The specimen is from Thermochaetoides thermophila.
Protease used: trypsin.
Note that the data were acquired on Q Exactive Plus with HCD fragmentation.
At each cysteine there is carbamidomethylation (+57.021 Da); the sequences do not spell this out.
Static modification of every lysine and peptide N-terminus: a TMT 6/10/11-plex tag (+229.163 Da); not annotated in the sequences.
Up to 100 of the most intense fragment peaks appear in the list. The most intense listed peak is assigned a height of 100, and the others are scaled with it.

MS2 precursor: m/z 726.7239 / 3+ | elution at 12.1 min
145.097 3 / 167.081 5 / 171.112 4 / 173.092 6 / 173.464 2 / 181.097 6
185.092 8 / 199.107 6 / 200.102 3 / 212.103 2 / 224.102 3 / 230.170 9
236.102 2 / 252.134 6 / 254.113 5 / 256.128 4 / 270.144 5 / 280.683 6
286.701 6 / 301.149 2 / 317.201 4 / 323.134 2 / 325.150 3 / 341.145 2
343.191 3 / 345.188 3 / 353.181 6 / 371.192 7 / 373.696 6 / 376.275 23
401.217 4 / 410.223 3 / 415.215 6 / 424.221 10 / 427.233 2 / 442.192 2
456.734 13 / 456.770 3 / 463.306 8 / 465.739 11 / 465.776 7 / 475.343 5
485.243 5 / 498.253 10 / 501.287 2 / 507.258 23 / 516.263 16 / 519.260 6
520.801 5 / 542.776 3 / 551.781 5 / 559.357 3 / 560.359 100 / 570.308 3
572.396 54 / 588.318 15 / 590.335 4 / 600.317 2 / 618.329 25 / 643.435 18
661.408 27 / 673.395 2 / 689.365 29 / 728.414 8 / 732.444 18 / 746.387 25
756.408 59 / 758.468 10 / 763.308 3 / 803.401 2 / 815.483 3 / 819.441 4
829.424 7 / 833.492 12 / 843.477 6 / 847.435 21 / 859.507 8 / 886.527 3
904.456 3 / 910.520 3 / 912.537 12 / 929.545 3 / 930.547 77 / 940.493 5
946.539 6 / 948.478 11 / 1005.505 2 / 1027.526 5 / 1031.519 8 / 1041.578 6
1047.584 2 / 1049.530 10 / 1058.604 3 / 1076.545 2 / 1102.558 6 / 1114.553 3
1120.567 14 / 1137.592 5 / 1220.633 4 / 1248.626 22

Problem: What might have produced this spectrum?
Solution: DSSVAGTTTAQPTATPSK
How sure: 0.98

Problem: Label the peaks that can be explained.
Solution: 376.275 [y1], 463.306 [y2], 560.359 [y3], 280.683 [y3^2], 661.408 [y4], 732.444 [y5], 833.492 [y6], 930.547 [y7], 465.776 [y7^2], 1058.604 [y8], 519.260 [b3], 618.329 [b4], 689.365 [b5], 746.387 [b6], 847.435 [b7], 948.478 [b8], 1049.530 [b9], 1120.567 [b10], 1248.626 [b11], 815.483 [y6-18], 912.537 [y7-18], 456.770 [y7-18^2], 1041.578 [y8-17], 520.801 [y8-18^2], 600.317 [b4-18], 829.424 [b7-18], 1031.519 [b9-18], 1102.558 [b10-18], 317.201 [a1], 590.335 [a4], 819.441 [a7], 1220.633 [a11], 145.097 [TA-28 internal], 167.081 [PS-18 internal], 171.112 [VA internal], 173.092 [TA internal], 181.097 [PT-18 internal], 185.092 [PS internal], 199.107 [PT internal], 200.102 [AQ internal], 252.134 [PTA-18 internal], 270.144 [PTA internal], 301.149 [TAQ internal], 371.192 [PTAT internal], 230.170 [cleaved tag]

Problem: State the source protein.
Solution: Nucleoporin NIC96 (NIC96, G0S024, Chaetomium thermophilum), residues 304 to 321.